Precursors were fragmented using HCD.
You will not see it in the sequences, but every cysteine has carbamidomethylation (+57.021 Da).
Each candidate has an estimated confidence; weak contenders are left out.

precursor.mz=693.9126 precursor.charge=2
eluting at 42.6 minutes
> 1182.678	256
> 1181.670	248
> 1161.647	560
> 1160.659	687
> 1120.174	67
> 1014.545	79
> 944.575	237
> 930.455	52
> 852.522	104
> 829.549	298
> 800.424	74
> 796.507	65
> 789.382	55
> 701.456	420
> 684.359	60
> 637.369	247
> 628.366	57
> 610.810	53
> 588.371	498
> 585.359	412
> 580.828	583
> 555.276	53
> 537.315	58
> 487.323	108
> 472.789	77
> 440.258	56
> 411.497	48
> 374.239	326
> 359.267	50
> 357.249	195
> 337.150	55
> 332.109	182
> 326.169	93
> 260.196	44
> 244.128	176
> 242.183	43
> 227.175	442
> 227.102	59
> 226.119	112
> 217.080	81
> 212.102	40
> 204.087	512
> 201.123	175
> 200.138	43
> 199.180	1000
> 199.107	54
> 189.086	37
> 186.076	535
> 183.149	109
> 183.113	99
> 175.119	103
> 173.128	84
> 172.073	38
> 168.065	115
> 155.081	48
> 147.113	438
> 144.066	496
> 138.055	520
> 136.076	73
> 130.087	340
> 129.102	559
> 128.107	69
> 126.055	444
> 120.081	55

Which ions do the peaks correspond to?
147.113 (y1) | 260.196 (y2) | 374.239 (y4) | 487.323 (y5) | 588.371 (y6) | 701.456 (y7) | 829.549 (y8) | 944.575 (y9) | 472.789 (y9^2+) | 537.315 (y10^2+) | 1160.659 (y11) | 580.828 (y11^2+) | 637.369 (y12^2+) | 227.175 (b2) | 129.102 (y1-H2O) | 130.087 (y1-NH3) | 242.183 (y2-H2O) | 628.366 (y12-H2O^2+) | 199.180 (a2) | 173.128 (int. LS-CO) | 183.113 (int. LS-H2O) | 189.086 (int. SE-CO) | 201.123 (int. LS) | 217.080 (int. SE) | 244.128 (int. DK) | 332.109 (int. SED)

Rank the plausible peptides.
ILSEDKLTIGGIK
Confidence: near certain

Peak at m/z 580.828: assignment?
The peak at m/z 580.828 is assigned to y11^2+, which represents the last 11 residues (SEDKLTIGGIK), charge 2+.

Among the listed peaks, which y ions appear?
y1, y2, y4, y5, y6, y7, y8, y9, y10, y11 and y12.

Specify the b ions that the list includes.
b2.

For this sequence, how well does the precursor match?
The computed m/z is 693.9138; the error is therefore -1.7 ppm.